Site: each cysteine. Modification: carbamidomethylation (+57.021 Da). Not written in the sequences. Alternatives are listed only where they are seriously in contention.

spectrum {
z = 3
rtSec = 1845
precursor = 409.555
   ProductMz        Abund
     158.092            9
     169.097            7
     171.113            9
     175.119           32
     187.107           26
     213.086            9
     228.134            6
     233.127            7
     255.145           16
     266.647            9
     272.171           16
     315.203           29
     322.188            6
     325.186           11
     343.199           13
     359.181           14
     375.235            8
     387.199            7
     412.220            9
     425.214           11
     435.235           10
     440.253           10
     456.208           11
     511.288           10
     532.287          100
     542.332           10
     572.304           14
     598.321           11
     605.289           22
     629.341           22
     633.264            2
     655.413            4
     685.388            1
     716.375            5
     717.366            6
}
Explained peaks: y1 +R at 175.119; y2 +P at 272.171; y3 +Y at 435.235; y4 +P at 532.287; y4^2 at 266.647; y5 +P at 629.341; y6 +S at 716.375; b3 +KVD at 343.199; b4 +P at 440.253; b5 +A at 511.288; b6 +S at 598.321; y1-17 at 158.092; y2-17 at 255.145; b3-18 at 325.186; a3 at 315.203; int PA at 169.097; int DP at 213.086
Peptide: KVDPASPPYPR
Probability: 99%
Could also be: none
PTMs: none; Explained intensity: 65%; Bond coverage: 8 of 10; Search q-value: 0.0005; Residues the ladder does not order: K1-D3

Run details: Organism: Salmo salar. Enzymatic digestion was performed using trypsin. MS instrument: Q Exactive.